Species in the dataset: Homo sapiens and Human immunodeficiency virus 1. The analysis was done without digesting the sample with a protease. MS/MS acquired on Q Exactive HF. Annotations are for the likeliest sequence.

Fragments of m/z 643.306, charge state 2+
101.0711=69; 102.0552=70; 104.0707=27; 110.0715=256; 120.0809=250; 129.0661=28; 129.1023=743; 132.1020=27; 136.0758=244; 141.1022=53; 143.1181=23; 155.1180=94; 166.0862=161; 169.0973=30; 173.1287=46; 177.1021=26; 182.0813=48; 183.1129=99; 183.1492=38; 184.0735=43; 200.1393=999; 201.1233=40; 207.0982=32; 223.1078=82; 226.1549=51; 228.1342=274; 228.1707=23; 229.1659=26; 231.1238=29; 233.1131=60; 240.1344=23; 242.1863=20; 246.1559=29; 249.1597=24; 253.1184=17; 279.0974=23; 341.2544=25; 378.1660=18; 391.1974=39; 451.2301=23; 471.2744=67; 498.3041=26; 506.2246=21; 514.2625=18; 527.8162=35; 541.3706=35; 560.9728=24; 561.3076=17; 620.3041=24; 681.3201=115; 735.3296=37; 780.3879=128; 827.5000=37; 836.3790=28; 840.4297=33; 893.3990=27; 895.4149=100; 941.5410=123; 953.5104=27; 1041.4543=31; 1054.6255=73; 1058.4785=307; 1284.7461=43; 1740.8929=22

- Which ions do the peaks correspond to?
  166.0862 (y1), 223.1078 (y2), 681.3201 (y6), 780.3879 (y7), 895.4149 (y8), 1058.4785 (y9), 228.1342 (b2), 391.1974 (b3), 506.2246 (b4), 1041.4543 (y9-NH3), 200.1393 (a2), 228.1707 (internal VK), 279.0974 (internal YD), 378.1660 (internal YDV), 120.0809 (imm(F)), 136.0758 (imm(Y))

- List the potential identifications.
  NIYDVKNDTGF - 0.99

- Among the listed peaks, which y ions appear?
  y1, y2, y6, y7, y8 and y9.

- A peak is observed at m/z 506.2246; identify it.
  m/z 506.2246, ion b4, the first 4 residues (NIYD), charge 1+.

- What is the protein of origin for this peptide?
  Large ribosomal subunit protein mL37 (MRPL37, Q9BZE1, Homo sapiens), residues 269 to 279.